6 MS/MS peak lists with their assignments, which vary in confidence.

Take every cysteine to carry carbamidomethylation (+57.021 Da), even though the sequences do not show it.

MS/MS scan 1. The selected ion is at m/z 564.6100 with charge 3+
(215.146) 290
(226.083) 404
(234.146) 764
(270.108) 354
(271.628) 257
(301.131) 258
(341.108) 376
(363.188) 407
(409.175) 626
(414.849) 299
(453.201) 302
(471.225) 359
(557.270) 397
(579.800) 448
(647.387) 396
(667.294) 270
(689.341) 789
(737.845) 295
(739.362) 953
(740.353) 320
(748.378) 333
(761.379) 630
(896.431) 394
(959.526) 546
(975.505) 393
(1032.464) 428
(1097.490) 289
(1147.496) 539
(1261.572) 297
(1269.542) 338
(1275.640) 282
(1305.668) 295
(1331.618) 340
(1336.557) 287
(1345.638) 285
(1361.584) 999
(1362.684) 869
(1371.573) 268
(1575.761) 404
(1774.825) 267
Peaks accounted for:
ion	m/z
y10++	579.800
b13++	737.845
y13++	739.362
y11	1305.668
b12	1361.584
y12	1362.684
ID: DVDGFHRYNAGELAK
Est. probability: 90%
Not ruled out: nothing close

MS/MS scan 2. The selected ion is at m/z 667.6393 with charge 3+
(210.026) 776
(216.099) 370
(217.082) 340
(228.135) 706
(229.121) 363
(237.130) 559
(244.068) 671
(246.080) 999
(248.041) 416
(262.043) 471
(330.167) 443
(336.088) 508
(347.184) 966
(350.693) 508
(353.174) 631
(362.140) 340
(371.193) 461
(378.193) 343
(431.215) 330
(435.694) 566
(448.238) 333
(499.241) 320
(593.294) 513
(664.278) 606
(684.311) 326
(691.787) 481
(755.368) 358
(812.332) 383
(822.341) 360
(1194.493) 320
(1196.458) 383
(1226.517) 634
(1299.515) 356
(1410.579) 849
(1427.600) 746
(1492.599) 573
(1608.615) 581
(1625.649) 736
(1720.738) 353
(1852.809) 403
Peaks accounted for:
ion	m/z
b2	228.135
y2-NH3	229.121
y3-NH3	330.167
y4-NH3	431.215
y4	448.238
b8	755.368
b13-NH3	1194.493
b19-NH3	1852.809
ID: LNPTSNGAGNNGNNNNTTNL
Est. probability: 60%
Not ruled out: nothing close

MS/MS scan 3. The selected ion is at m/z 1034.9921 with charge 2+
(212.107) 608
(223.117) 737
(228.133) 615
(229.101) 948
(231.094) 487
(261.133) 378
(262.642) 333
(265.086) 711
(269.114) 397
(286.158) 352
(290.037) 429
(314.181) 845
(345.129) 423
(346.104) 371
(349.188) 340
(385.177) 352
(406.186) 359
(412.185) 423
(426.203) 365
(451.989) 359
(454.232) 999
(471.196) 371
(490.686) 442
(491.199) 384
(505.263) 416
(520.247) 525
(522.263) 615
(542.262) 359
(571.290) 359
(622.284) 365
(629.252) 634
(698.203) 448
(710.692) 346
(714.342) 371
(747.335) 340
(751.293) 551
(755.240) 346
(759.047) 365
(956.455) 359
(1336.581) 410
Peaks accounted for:
ion	m/z
y4	522.263
b5	542.262
b6-NH3	622.284
ID: AEINNPEVQYNFQFNNK
Est. probability: 60%
Not ruled out: nothing close

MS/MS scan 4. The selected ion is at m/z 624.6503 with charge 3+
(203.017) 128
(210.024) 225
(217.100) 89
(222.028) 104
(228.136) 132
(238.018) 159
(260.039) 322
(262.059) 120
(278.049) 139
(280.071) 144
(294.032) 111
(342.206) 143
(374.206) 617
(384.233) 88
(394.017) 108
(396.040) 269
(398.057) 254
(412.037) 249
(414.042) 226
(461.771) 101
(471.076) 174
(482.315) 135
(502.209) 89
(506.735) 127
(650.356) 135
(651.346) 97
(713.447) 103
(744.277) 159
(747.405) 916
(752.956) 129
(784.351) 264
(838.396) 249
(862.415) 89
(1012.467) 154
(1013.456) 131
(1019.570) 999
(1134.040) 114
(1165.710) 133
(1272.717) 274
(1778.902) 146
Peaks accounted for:
ion	m/z
int. GGI	228.136
int. VEI	342.206
y7++	374.206
b8++	506.735
y6	650.356
y7	747.405
b6	784.351
b8	1012.467
ID: MRSDFFVEIPFGGIEK
Est. probability: 90%
Not ruled out: nothing close

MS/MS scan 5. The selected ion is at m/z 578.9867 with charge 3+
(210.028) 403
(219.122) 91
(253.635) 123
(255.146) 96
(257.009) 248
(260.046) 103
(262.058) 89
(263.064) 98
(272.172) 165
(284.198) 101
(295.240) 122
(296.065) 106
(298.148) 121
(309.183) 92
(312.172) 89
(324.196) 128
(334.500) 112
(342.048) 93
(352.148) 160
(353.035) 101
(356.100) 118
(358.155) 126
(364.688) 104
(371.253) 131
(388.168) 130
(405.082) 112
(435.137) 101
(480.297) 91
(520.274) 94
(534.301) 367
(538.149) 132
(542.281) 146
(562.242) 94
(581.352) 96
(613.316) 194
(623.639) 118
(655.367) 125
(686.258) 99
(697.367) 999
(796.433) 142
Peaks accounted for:
ion	m/z
y2-NH3	255.146
y2	272.172
b3-H2O	324.196
y4	534.301
b6	655.367
y5	697.367
y6	796.433
ID: LLDEIAANVVYYVPR
Est. probability: 90%
Not ruled out: nothing close

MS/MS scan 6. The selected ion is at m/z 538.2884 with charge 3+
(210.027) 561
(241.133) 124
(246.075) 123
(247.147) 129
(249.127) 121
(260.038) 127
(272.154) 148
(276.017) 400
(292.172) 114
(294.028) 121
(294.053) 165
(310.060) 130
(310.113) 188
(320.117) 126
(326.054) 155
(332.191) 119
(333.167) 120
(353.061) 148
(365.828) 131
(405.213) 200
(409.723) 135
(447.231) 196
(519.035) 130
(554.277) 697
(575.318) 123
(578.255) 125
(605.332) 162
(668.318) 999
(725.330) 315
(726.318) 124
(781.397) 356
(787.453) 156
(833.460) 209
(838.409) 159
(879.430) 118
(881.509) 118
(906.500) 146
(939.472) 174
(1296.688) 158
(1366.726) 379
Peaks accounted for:
ion	m/z
b2	247.147
int. FKE	405.213
y4	554.277
y5	668.318
y6	781.397
y11	1366.726
ID: VFKEISQLNTMFR
Est. probability: 90%
Not ruled out: nothing close

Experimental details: Sampled organism(s): Saccharomyces cerevisiae. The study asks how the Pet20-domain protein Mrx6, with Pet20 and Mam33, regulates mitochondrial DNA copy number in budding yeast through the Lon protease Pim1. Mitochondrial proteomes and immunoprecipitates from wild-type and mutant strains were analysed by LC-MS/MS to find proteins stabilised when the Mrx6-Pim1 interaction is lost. Isolated mitochondria solubilised in urea/thiourea, reduced, alkylated, trypsin digested (or on-bead digestion after immunoprecipitation), C18 stage-tip desalting; nano-LC C18 90 min gradient on Impact II Q-TOF, data-dependent top-18 MS/MS. Digestion was done with trypsin. The experiment used impact II as its mass spectrometer. These are deconvoluted peaks, so an ion of higher charge, the precursor included, can appear at its 1+ m/z.